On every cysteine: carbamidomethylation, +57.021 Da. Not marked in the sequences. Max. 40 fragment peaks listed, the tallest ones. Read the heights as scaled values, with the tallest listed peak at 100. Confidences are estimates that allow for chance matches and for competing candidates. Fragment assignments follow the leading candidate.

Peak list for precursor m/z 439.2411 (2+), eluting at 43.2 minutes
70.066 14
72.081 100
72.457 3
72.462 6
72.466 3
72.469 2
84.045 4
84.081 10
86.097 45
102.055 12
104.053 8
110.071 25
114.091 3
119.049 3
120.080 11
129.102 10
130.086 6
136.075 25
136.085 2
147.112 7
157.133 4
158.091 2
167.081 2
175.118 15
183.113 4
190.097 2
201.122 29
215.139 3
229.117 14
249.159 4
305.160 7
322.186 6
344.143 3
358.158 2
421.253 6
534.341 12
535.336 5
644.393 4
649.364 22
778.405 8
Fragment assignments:
| m/z | ion |
|---|---|
| 175.12 | y1 |
| 322.19 | y2 |
| 421.25 | y3 |
| 534.34 | y4 |
| 649.36 | y5 |
| 778.41 | y6 |
| 229.12 | b2 |
| 344.14 | b3 |
| 158.09 | y1-NH3 |
| 305.16 | y2-NH3 |
| 201.12 | a2 |
| 358.16 | int. EDL |
| 72.08 | V immonium |
| 84.05 | E-H2O immonium |
| 86.10 | L/I immonium |
| 102.06 | E immonium |
| 120.08 | F immonium |
Suggested sequence: VEDLVFR
Confidence in the match: 99%
Other contenders: none
Chemical formula: C40H64N10O12
Calculated mass: 876.4705 Da
Explained intensity: 66%
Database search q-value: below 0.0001
Neutral mass: 876.468 Da
Residues the ladder does not order: none

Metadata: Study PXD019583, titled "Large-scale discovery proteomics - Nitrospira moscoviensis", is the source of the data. organism=Nitrospira moscoviensis. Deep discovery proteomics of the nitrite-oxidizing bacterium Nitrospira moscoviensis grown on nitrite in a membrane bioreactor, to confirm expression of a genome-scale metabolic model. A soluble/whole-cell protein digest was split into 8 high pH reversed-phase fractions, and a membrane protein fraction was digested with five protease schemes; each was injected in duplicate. Sample conditions: run type: fraction series; strain: M-1; genome: NZ_CP011801.1; material: cells; medium: NOB mineral salts medium with nitrite; setting: membrane bioreactor, steady state; extract: soluble protein fraction, high pH reversed-phase fractionated; fraction: high pH fraction 8. enzyme=trypsin. Source instrument: Q Exactive.